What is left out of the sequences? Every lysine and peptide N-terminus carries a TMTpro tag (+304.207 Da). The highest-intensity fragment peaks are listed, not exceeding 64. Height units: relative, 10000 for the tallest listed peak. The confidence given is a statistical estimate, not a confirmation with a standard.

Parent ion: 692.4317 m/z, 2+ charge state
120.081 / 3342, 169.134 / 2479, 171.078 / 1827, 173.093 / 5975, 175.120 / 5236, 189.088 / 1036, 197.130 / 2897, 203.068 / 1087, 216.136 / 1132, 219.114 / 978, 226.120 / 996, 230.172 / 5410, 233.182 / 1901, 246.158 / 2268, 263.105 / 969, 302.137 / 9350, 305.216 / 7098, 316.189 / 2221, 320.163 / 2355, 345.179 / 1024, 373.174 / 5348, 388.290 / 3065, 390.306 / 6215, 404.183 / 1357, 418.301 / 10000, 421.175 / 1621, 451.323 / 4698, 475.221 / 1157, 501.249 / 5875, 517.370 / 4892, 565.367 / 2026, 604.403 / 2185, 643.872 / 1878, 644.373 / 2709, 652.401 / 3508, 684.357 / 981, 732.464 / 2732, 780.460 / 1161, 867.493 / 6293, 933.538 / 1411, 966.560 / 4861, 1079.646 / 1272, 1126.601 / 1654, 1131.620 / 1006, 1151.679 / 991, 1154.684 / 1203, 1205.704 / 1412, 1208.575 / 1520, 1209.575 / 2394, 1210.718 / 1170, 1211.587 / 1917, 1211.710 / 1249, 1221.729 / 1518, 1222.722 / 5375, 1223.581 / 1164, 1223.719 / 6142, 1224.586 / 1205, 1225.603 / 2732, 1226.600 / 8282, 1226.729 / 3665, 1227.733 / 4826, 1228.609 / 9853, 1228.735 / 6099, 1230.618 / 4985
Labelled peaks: y1 (451.32) | y2 (565.37) | y3 (652.40) | y4 (780.46) | y5 (867.49) | y6 (966.56) | b1 (418.30) | b2 (517.37) | b3 (604.40) | b4 (732.46) | b6 (933.54) | a1 (390.31) | intact tag (305.22)
Best hit: IVSQSNK, very strong, 99%
Molecular formula: C48[13C]14H108N12[15N]4O18; Precursor error: +7.9 ppm; Backbone bonds with an ion: 6 of 6; Precursor neutral mass: 1382.849 Da

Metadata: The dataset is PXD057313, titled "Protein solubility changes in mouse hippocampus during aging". The analysed material came from Mus musculus. Conditions of this sample: run type: fraction series; material: hippocampus; fraction: 8. Protease: trypsin. Instrument = Orbitrap Exploris 480; fragmentation = HCD.